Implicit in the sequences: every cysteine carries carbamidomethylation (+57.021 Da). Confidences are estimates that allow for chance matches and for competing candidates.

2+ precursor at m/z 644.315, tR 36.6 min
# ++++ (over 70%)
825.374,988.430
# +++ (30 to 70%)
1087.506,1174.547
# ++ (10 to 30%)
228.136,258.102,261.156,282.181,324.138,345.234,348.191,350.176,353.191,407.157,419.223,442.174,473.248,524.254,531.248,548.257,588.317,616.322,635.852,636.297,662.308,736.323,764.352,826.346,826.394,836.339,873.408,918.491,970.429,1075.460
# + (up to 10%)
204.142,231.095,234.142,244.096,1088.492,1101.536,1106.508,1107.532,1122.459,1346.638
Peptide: ISVYYNEASGGK
Reliability: 0.99
Modified residues: none
Intensity explained: 56%
Cleavages seen: 9 of 11
Annotated peaks: 261.156 (y3), 348.191 (y4), 419.223 (y5), 548.257 (y6), 662.308 (y7), 825.374 (y8), 988.430 (y9), 1087.506 (y10), 1174.547 (y11), 531.248 (y6-NH3), 970.429 (y9-H2O), 282.181 (b3-H2O), 407.157 (int(YNE))

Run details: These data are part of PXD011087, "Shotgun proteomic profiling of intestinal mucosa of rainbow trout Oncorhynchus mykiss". Sampled organism(s): Oncorhynchus mykiss. The sample: material: posterior intestinal mucosa; treatment: Yersinia ruckeri biotype 2 (A7959-11) bath exposure; time: 3 days post exposure; extract: FASP tryptic digest. Protein cleavage by trypsin. Data acquired on TripleTOF 5600.